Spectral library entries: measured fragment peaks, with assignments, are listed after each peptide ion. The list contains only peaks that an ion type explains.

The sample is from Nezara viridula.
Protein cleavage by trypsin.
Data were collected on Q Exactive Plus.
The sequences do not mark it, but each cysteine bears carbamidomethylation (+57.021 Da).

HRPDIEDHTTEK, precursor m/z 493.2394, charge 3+
{253.627, 100.0} b4++
{110.072, 74.5} imm(H)
{129.103, 56.2} y1-H2O
{863.405, 55.4} b7
{487.236, 42.3} parent-H2O+++
{147.113, 40.9} y1
{130.086, 39.1} y1-NH3
{500.740, 26.4} b8++
{592.780, 17.5} y10++
{506.249, 15.5} b4
{294.169, 15.3} b2
{374.691, 14.7} b6++
{666.293, 12.5} b11++
{551.261, 12.3} b9++
{542.747, 12.2} b9-NH3++
{486.740, 12.2} y8++
{657.295, 11.0} b11-H2O++
{859.374, 10.9} y7
{432.205, 10.7} b7++
{377.202, 9.8} y3
{583.771, 9.6} y10-H2O++
{308.158, 9.0} y5++
ID confidence: very high, 99%

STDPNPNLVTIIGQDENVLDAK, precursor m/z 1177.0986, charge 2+
{1415.734, 100.0} y13
{1088.521, 92.6} y10
{1201.602, 64.0} y11
{212.102, 46.0} int(PN)
{1514.804, 43.4} y14
{1839.000, 33.7} y17
{1314.688, 27.3} y12
{938.457, 21.3} b9
{446.261, 20.7} y4
{903.439, 20.0} y8
{515.205, 19.0} b5
{218.149, 19.0} y2
{325.187, 18.9} int(PNL)
{839.392, 18.4} b8
{921.436, 17.2} b9-NH3
{536.281, 16.1} int(PNPNL)
{635.349, 14.5} int(PNPNLV)
{788.414, 14.4} y7
{333.176, 14.1} y3
{424.253, 13.5} int(PNLV)
{822.358, 12.8} b8-NH3
{1627.887, 12.6} y15
{1152.590, 11.7} b11
{919.995, 11.0} y17++
{1025.540, 10.5} y19++
{184.107, 9.8} int(PN-CO)
{327.129, 6.1} int(DPN)
{1031.490, 5.7} y9
{1135.567, 5.4} b11-NH3
{709.272, 5.0} b7-NH3
{423.197, 5.0} int(PNPN)
{726.306, 4.7} b7
{545.326, 4.3} y5
{1168.591, 4.3} parent-NH3++
{286.103, 3.6} b3-H2O
{659.367, 3.1} y6
{525.303, 3.1} int(PNLVT)
ID confidence: very high, 99%